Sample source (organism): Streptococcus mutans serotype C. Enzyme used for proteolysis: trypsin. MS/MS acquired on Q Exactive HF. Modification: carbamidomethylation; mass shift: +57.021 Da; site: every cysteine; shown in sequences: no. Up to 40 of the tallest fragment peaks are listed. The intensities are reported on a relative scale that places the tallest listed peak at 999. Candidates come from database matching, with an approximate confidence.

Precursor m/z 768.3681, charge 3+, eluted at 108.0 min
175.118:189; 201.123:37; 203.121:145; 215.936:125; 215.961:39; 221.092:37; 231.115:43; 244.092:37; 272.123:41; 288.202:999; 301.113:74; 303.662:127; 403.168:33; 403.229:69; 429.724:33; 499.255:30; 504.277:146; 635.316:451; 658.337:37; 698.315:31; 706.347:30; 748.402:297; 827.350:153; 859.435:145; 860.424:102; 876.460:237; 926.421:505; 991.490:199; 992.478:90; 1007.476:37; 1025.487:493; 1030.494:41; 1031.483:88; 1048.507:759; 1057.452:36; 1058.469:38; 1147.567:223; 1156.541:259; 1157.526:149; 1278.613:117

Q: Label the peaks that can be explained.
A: 175.118 y1 +R, 288.202 y2 +I, 403.229 y3 +D, 504.277 y4 +T, 635.316 y5 +M, 748.402 y6 +L, 876.460 y7 +Q, 991.490 y8 +D, 1048.507 y9 +G, 1147.567 y10 +V, 1278.613 y11 +M, 221.092 b2 +YG, 698.315 b6, 827.350 b7 +E, 926.421 b8 +V, 1025.487 b9 +V, 1156.541 b10 +M, 859.435 y7-17, 429.724 y7-18^2, 1030.494 y9-18, 1031.483 y9-17, 1007.476 b9-18, 203.121 internal VM-28, 231.115 internal VM, 244.092 internal DQ, 272.123 internal VGD, 301.113 internal GDQ

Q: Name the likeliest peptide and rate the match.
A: YGFSKDEVVMVGDQLMTDIR (strong, 90%)

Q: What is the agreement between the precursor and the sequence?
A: Error -6.5 ppm vs. calculated m/z 768.3731.

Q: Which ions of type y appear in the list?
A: y1, y2, y3, y4, y5, y6, y7, y8, y9, y10 and y11.

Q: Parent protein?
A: YqeG family HAD IIIA-type phosphatase (IGS65_009370, A0AAX1K270), residues 106 to 125.